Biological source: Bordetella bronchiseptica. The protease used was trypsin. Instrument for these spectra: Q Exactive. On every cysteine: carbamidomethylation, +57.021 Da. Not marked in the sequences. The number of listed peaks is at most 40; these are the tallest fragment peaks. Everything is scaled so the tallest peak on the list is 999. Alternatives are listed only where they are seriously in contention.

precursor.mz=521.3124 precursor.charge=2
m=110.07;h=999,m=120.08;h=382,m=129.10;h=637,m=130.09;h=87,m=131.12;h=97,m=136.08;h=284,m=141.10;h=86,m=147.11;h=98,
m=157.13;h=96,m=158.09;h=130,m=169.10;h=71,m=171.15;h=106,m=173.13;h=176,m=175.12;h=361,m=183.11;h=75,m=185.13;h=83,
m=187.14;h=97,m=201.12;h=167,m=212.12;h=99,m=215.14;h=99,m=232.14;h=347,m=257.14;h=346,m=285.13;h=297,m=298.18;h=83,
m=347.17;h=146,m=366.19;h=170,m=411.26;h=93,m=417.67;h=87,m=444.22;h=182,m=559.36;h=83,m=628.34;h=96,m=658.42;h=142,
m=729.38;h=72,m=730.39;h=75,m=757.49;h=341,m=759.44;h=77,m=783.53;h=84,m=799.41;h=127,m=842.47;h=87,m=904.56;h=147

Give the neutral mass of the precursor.
It comes to 1040.610 Da, via (m/z − 1.00728) × 2.

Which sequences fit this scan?
HFVVLASLR (0.99)

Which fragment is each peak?
110.07 = H immonium | 120.08 = F immonium | 175.12 = y1 | 257.14 = a2 | 757.49 = y7 | 285.13 = b2 | 173.13 = SL-CO internal | 366.19 = b3-H2O | 201.12 = SL internal | 904.56 = y8 | 658.42 = y6 | 158.09 = y1-NH3 | 157.13 = LA-CO internal | 185.13 = LA internal | 559.36 = y5 | 183.11 = SL-H2O internal